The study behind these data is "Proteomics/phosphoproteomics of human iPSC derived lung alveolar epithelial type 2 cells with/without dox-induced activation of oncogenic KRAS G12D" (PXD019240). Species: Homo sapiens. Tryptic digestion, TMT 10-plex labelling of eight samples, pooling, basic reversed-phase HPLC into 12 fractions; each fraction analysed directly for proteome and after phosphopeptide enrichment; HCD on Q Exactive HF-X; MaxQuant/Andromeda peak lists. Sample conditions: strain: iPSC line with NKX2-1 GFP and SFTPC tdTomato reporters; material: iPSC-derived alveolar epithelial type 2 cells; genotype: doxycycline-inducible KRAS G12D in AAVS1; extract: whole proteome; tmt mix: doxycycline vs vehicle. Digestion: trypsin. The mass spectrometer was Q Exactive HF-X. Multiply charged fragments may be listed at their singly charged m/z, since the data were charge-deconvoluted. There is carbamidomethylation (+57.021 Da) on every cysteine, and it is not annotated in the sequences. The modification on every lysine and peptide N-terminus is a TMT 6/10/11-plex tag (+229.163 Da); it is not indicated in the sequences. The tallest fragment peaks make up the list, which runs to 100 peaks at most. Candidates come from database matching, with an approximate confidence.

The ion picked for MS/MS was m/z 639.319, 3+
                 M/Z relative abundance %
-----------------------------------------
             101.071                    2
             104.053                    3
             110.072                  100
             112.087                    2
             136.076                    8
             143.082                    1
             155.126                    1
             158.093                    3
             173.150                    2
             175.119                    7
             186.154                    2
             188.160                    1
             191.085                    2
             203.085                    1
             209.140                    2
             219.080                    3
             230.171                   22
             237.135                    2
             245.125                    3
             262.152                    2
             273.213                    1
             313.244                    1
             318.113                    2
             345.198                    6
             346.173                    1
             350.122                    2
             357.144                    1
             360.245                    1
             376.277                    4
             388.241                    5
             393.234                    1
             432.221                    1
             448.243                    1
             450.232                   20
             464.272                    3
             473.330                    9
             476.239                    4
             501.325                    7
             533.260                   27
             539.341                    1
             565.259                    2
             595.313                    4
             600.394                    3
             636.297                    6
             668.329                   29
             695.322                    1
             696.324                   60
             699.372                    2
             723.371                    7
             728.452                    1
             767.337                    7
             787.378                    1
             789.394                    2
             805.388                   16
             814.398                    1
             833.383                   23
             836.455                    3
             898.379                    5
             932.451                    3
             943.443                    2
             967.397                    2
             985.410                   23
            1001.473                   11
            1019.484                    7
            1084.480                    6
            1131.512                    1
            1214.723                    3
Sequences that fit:
* YAMQLHEDCYK (confidence 99%)
Mods: only the fixed ones | Formula: C79[13C]8H132N18[15N]2O24S2 | Explained intensity: 33% | Cleavages seen: 10 of 10 | Source protein: Nonsense-mediated mRNA decay factor SMG8 (SMG8, Q8ND04) | Location: 547-557 | Taxon: Homo sapiens | Measured neutral mass: 1914.935 Da | Residues whose order the peaks leave open: none
Marked peaks:
110.07 → H immonium
230.17 → whole tag
136.08 → Y immonium
723.37 → b4
376.28 → y1
595.31 → b3
836.46 → b5
104.05 → M immonium
464.27 → b2
101.07 → Q immonium
943.44 → y5
699.37 → y3
814.40 → y4
393.23 → b1
539.34 → y2